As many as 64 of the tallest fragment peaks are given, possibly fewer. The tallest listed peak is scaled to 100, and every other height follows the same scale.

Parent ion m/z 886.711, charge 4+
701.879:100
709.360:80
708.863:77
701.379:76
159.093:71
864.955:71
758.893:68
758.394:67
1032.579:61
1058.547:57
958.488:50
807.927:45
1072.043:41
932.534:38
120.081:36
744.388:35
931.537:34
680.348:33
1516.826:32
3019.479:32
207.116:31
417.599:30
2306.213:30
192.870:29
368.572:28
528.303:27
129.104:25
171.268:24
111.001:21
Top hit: TAVIDHHLGNPGFGVVNWIDPGSGATGEMVALLAK (90%)
PTMs: none | Chemical formula: C159H247N43O47S | Theoretical neutral mass: 3542.7980 Da | Share of listed intensity explained: 73% | Source protein: Phosphoesterase (C3Y92_06325, A0A4P6HJ52) | Order not fixed by the main ion series: T1-N10, P11-F13, W18-I19, P21-A25, G27-K35
Annotated peaks:
931.537: y9+
1032.579: y10+
701.379: y15++
758.893: y16++
1058.547: b10+
680.348: b13++
708.863: b14++
758.394: b15++
807.927: b16++
864.955: b17++
1072.043: b20++
129.104: y1-H2O+
120.081: F immonium
159.093: W immonium
701.879: y15++ isotope
709.360: b14++ isotope
932.534: y9+ isotope

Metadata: Sample conditions: material: cells; genotype: wild type; treatment: electron donor: ethanol; dose: 20 mM; medium: sulfate basal medium with cobalt and vitamin B12; time: mid-exponential phase. Digested with trypsin. Measured on Orbitrap Exploris 480 (HCD).